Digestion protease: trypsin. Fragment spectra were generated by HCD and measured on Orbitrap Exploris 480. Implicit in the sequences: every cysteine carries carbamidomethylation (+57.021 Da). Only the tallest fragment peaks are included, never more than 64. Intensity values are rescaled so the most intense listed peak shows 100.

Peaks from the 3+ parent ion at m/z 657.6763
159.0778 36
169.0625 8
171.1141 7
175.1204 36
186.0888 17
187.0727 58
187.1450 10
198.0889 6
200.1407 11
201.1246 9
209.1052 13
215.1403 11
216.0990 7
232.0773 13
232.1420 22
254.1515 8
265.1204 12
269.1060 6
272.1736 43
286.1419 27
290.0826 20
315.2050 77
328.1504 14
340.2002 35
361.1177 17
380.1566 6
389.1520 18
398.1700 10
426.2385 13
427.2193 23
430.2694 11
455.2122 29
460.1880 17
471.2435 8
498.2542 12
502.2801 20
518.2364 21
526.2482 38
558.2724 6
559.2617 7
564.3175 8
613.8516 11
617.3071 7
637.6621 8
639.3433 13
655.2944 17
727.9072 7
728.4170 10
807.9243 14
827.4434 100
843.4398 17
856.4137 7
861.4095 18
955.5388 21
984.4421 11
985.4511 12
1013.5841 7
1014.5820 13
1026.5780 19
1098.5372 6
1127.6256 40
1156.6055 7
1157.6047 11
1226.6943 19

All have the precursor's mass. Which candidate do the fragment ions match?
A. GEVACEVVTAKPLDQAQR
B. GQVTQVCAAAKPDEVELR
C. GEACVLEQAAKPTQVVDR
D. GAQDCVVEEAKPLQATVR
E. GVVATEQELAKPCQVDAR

A

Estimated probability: 99%
Labelled peaks: a2 = 159.0778, b2-18 = 169.0625, y1 = 175.1204, b2 = 187.0727, b3 = 286.1419, internal ACE = 361.1177, internal CEV = 389.1520, internal EVAC = 460.1880, y4 = 502.2801, y10(2+) = 564.3175, y11(2+) = 613.8516, y5 = 617.3071, y13(2+) = 727.9072, y14(2+) = 807.9243, y7 = 827.4434, y15(2+) = 843.4398, y8 = 955.5388, y9 = 1026.5780, y10 = 1127.6256, y11 = 1226.6943